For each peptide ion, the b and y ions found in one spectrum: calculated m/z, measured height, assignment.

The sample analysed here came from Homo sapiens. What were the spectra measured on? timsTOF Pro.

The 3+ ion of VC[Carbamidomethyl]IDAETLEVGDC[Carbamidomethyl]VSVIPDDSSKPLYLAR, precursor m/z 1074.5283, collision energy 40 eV
260.11 526 b2
359.24 320 y3
373.19 999 b3
430.77 380 y7^2
488.22 519 b4
559.25 400 b5
575.32 673 y10^2
681.36 932 y12^2
688.30 280 b6
732.44 260 y6
737.90 426 y13^2
789.34 639 b7
830.95 346 y15^2
860.54 186 y7
902.43 173 b8
960.50 420 y17^2
1018.01 366 y18^2
1031.47 519 b9
1046.52 566 y19^2
1096.06 699 y20^2
1130.54 73 b10
1149.63 166 y10
1160.58 313 y21^2
1187.56 546 b11
1217.12 559 y22^2
1245.57 420 b23^2
1267.64 413 y23^2
1332.17 360 y24^2
1367.68 226 y25^2
1425.20 320 y26^2
1474.79 73 y13
1481.74 73 y27^2

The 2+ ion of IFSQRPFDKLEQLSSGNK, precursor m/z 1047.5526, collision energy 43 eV
318.18 999 y3
405.21 556 y4
492.24 521 y5
605.33 617 y6
632.35 313 b5
733.38 295 y7
862.43 669 y8
975.51 87 y9
991.50 460 b8
1103.61 391 y10

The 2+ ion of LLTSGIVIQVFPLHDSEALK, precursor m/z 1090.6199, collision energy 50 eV
585.36 999 b6
684.43 939 b7
797.51 745 b8
799.39 879 y7
1009.53 209 y9
1024.64 373 b10
1156.60 954 y10
1383.73 149 y12
1595.88 164 y14

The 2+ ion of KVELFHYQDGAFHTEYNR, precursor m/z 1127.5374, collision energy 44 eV
470.30 999 b4
617.37 478 b5
819.37 577 y6
917.49 718 b7
1094.50 886 y9

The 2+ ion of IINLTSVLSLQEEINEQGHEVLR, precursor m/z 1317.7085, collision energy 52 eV
288.20 999 y2
387.27 147 y3
454.30 620 b4
516.31 831 y4
555.35 284 b5
642.38 231 b6
653.37 799 y5
710.39 579 y6
741.45 673 b7
838.45 579 y7
854.53 862 b8
941.57 536 b9
967.50 273 y8
1081.54 242 y9
1194.62 589 y10
1323.67 252 y11
1580.77 536 y13

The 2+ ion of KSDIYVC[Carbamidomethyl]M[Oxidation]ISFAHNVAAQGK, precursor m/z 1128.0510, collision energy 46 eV
331.16 799 b3
332.19 433 y3
403.23 611 y4
444.25 300 b4
474.27 999 y5
573.34 255 y6
607.31 821 b5
687.38 488 y7
706.38 233 b6
824.44 488 y8
1013.44 255 b8
1042.54 133 y10
1129.57 855 y11
1568.72 266 b13